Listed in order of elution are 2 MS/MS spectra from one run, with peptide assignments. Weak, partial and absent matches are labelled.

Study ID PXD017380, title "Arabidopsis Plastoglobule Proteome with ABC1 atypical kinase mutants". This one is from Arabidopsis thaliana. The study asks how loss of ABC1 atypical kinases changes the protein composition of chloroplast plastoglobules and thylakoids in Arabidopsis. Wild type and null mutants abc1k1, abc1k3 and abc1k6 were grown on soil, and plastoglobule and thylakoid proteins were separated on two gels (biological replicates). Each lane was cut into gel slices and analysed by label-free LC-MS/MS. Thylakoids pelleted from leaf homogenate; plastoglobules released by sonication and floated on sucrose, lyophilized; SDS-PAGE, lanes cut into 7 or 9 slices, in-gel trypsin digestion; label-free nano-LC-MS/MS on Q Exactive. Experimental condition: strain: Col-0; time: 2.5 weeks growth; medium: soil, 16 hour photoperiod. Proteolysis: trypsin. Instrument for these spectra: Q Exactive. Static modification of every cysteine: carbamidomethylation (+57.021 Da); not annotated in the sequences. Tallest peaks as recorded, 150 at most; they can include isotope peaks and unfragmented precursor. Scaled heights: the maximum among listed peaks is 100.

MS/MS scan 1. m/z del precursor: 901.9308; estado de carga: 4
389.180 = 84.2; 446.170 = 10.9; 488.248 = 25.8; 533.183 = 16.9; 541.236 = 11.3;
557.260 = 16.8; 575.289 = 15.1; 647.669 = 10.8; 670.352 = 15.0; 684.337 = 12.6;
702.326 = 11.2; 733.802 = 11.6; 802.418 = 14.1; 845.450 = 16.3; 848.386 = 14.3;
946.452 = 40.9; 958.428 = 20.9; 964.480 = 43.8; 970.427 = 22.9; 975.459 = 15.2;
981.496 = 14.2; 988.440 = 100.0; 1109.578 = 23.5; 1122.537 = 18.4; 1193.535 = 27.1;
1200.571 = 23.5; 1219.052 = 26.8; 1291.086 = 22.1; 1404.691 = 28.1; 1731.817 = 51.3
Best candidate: unknown

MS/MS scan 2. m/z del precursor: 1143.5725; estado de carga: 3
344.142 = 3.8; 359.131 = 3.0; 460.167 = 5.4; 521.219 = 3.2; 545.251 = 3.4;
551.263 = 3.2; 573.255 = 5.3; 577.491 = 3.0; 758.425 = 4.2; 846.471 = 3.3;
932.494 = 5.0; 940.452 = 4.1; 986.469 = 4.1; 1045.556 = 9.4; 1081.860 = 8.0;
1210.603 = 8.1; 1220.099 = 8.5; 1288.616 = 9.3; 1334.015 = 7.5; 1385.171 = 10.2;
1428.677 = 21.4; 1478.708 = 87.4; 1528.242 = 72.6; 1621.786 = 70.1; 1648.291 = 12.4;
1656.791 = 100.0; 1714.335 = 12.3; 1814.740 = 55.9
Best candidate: no peptide assigned